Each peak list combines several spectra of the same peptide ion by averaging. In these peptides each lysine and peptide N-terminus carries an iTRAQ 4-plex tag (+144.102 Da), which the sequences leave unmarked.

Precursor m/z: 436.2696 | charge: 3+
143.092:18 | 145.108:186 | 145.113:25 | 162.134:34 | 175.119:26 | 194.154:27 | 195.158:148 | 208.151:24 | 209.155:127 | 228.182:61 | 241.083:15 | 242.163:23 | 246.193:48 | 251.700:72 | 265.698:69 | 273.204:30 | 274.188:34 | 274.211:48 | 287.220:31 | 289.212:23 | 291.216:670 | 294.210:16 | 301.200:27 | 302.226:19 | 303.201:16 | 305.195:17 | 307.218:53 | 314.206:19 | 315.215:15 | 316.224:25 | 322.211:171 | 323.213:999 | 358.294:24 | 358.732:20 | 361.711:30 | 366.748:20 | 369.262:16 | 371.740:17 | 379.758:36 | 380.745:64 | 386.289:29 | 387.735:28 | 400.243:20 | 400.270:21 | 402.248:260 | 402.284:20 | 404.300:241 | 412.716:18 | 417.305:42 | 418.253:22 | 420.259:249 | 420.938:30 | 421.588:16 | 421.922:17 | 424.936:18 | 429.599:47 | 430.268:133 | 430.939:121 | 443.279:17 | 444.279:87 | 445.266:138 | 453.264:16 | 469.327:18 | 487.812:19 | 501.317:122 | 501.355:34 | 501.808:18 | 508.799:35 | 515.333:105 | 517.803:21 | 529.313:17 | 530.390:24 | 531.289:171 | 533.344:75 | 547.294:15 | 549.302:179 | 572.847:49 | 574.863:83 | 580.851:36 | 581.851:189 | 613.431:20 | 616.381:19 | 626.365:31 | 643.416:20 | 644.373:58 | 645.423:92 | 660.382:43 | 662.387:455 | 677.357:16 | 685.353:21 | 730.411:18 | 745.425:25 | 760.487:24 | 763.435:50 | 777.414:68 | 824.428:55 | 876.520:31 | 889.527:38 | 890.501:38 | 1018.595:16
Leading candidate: KIDLEEK, high, 99%
Mods: only the fixed ones | Molecular formula: C50[13C]9H103N12[15N]3O17 | Calculated monoisotopic mass: 1305.7869 Da | Explained intensity: 56% | Bond coverage: 6 of 6 | Protein match: Merozoite surface protein 1 (MSP1, Q8I0U8) | Taxon: Plasmodium falciparum
Interpreted peaks: b3^2 323.21, y1 291.22, y4 662.39, y2-18 402.25, y2 420.26, whole tag 145.11, y3 549.30, y3-18 531.29, parent-18^3 430.27, b1^2 209.16, b3 645.42, b5^2 444.28, b2^2 265.70, y5 777.41, y4-18 644.37, b1 417.31, y6 890.50, b4^2 379.76, b6^2 508.80, y1-17 274.19, y1-18 273.20, b2 530.39, b3-18^2 314.21

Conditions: The material is from Plasmodium falciparum. Which fragmentation method? HCD.